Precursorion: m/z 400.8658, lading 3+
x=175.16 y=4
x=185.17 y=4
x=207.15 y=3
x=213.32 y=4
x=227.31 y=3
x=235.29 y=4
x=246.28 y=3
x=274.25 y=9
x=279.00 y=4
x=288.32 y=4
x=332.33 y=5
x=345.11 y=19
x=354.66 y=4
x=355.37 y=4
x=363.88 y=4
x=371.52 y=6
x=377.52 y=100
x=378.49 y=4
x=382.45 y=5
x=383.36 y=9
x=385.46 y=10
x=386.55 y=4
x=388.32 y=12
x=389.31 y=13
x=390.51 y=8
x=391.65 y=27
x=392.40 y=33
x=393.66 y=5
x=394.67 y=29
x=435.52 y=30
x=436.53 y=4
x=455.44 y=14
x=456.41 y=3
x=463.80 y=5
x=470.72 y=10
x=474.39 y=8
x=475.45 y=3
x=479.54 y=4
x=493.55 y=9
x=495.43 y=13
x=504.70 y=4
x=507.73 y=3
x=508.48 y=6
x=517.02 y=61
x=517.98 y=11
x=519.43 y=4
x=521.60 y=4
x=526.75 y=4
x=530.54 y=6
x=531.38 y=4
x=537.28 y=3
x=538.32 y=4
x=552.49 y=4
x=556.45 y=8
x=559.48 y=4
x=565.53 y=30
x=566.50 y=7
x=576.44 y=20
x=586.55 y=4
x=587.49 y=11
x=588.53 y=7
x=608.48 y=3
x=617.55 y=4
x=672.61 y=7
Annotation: y1 175.16 | y2 288.32 | y7^2 435.52 | y8^2 517.02 | y8^3 345.11 | y9^2 565.53 | y9^3 377.52 | b7^2 391.65
Candidates, best first:
  APYPTDHMIR	99%
Modified residues: none; Formula: C53H81N15O15S; Theoretical neutral mass: 1199.5757 Da; Error: -0.1 ppm; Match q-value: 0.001; Precursor neutral mass: 1199.576 Da; Residues the ladder does not order: P4-H7

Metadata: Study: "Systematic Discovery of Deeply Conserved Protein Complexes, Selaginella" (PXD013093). The sample is from Selaginella moellendorffii. Digestion was done with trypsin. Spectrometer: Orbitrap Fusion Lumos. The fragment scans are low resolution (about ±0.5 m/z).